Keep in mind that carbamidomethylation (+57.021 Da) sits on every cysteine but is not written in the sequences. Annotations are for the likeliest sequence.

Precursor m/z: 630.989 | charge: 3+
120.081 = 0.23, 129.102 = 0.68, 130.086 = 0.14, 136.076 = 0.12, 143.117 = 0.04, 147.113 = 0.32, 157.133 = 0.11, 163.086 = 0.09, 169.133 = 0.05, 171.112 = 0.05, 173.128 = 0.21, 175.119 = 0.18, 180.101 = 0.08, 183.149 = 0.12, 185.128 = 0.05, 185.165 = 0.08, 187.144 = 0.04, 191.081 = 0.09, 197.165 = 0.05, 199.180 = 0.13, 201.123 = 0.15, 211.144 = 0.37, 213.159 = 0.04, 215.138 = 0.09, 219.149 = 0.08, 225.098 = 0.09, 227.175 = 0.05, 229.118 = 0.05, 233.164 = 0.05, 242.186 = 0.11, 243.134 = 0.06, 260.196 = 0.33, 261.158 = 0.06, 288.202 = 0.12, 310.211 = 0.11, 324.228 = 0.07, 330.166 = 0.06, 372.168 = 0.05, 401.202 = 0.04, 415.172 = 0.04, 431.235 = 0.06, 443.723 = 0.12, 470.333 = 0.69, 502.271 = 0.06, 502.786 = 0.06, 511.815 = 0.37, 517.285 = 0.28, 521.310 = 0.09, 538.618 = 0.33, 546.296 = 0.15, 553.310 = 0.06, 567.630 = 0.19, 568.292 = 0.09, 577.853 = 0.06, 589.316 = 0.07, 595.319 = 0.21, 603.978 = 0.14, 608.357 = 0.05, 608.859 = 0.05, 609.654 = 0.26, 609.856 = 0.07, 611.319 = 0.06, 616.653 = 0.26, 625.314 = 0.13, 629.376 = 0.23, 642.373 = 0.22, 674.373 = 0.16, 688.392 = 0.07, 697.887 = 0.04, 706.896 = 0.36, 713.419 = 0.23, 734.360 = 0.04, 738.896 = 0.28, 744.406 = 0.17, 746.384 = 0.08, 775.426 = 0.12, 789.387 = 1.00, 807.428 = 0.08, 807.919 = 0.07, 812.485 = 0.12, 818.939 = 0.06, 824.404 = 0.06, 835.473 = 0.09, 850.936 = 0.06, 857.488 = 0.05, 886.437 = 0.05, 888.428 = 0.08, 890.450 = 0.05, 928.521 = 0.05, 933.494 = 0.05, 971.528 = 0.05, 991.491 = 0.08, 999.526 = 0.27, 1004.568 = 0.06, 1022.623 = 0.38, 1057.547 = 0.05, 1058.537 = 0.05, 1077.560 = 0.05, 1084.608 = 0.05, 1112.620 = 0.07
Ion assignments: 175.119 is y1 +R, 553.310 is y10++, 609.856 is y11++ +I, 674.373 is y12++ +E, 738.896 is y13++ +E, 807.428 is y14++ +H, 538.618 is y14+++, 850.936 is y15++ +S, 567.630 is y15+++, 191.081 is b1 +(carb)-F, 415.172 is b3 +SH, 521.310 is y10-CH4SO++, 577.853 is y11-CH4SO++, 642.373 is y12-CH4SO++, 706.896 is y13-CH4SO++, 775.426 is y14-CH4SO++, 818.939 is y15-CH4SO++, 163.086 is a1, 609.654 is prec-CH4SO+++, 625.314 is prec-NH3+++, 120.081 is imm(F)
Peptide call: (carb)-FSHEEIAM(ox)ATVTALRR [35%]

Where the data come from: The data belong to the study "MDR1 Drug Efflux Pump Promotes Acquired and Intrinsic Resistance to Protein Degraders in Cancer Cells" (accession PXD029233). The sample derives from Homo sapiens. Experimental condition: strain: SUM159; material: cancer cells; resistance: MZ1-resistant; extract: total proteome. Proteins were digested with trypsin. Fragmentation: HCD.